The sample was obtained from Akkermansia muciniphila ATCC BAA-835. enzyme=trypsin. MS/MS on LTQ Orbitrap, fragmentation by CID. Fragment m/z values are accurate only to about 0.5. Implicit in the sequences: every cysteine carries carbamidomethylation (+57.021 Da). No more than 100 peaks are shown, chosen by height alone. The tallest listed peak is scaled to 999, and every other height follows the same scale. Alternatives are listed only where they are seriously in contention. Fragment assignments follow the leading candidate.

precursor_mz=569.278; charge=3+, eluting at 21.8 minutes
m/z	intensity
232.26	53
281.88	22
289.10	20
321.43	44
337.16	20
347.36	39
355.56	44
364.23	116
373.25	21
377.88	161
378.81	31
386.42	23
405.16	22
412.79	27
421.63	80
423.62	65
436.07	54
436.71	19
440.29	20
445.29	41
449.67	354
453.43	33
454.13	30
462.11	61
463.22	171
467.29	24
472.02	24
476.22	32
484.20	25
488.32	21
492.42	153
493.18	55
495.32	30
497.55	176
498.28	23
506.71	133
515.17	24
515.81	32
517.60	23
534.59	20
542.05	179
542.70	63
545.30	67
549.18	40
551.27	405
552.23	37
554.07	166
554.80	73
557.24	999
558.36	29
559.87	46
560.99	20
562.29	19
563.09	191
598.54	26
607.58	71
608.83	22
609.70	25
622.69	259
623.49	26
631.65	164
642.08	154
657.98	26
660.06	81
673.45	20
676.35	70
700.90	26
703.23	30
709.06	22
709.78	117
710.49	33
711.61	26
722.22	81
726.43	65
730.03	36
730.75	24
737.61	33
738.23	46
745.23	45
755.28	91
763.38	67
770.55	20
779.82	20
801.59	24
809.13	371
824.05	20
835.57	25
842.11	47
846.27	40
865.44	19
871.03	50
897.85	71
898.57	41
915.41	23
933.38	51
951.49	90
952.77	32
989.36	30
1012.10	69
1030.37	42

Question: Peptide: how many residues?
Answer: 15 residues.

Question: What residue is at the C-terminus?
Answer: Arginine, written R.

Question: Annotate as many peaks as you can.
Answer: y4 (462.11), y5 +T (563.09), y6 +L (676.35), y7 +S (763.38), y9 +ST (951.49), b5 (642.08), b6 +I (755.28), b7(2+) +S (421.63), b9 +TS (1030.37), b11(2+) +LT (622.69), b8-H2O(2+) (463.22), b9-H2O(2+) (506.71)

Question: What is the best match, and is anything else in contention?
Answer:
1) HVYQNISTSLTDDGR (0.99)

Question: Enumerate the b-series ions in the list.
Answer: b5, b6, b7, b9 and b11.

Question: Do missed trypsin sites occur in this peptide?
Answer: The peptide contains none.

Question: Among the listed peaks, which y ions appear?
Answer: y4, y5, y6, y7 and y9.

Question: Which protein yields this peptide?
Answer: beta-galactosidase (Amuc_0824, B2UQC2), residues 674 to 688.